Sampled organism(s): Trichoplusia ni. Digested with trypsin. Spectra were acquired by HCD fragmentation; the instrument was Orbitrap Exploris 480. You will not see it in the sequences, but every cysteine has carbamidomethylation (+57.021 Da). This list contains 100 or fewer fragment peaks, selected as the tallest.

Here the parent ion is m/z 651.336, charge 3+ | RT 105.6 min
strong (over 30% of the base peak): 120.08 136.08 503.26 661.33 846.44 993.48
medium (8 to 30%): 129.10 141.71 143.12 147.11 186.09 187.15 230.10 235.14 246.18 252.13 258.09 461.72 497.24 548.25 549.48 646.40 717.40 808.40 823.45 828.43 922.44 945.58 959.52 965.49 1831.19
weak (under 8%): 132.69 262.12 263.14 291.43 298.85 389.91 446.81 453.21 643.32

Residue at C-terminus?
Lysine, symbol K.

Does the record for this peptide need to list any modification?
No, there is none to report.

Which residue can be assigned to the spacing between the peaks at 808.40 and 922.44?
The step is 114.04; asparagine (N) has residue mass 114.04 and matches it.

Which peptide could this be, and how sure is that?
ERDFLFNAIETLPCVK
Probability correct: 0.99

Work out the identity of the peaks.
147.11	y1
246.18	y2
503.26	y4
252.13	y4++
717.40	y6
846.44	y7
959.52	y8
548.25	b4
661.33	b5
808.40	b6
922.44	b7
461.72	b7++
993.48	b8
497.24	b8++
129.10	y1-H2O
828.43	y7-H2O
643.32	b5-H2O
453.21	b7-NH3++
965.49	a8
186.09	NA internal
230.10	PC-CO internal
258.09	PC internal
262.12	FN internal
120.08	imm F

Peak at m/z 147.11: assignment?
At m/z 147.11: y1, corresponding to the last residue (K), charge 1+.

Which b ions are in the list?
b4, b5, b6, b7 and b8.

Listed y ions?
y1, y2, y4, y6, y7 and y8.